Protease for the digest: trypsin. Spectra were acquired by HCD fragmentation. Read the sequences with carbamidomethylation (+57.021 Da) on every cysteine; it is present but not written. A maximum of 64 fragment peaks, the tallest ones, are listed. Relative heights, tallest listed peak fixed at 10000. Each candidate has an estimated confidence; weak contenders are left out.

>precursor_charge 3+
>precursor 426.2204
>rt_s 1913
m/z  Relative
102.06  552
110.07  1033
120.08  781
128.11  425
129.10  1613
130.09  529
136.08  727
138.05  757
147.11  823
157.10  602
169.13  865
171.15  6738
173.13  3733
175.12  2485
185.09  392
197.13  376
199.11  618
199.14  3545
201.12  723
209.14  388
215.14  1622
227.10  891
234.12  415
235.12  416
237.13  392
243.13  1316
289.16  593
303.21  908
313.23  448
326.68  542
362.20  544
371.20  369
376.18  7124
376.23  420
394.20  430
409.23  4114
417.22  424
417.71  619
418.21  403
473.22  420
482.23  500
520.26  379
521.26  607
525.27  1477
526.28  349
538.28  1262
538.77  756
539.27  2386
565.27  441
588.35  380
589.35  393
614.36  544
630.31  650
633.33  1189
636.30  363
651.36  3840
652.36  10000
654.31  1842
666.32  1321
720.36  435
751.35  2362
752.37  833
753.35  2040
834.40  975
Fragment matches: y1 = 147.11; y2 = 303.21; y5 = 633.33; y7 = 834.40; y8^2 = 482.23; y9^2 = 538.77; b2 = 201.12; y1-H2O = 129.10; y1-NH3 = 130.09; y8-H2O^2 = 473.22; a2 = 173.13; Imm-E = 102.06
First choice: SILENSTNDRK
Confidence in the match: 0.99
Molecular formula: C51H89N17O21
Error: -2.0 ppm
Intensity explained: 15%
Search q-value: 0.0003
Observed mass: 1275.639 Da
Residues the ladder does not order: S1-I2, N5-S6, T7-D9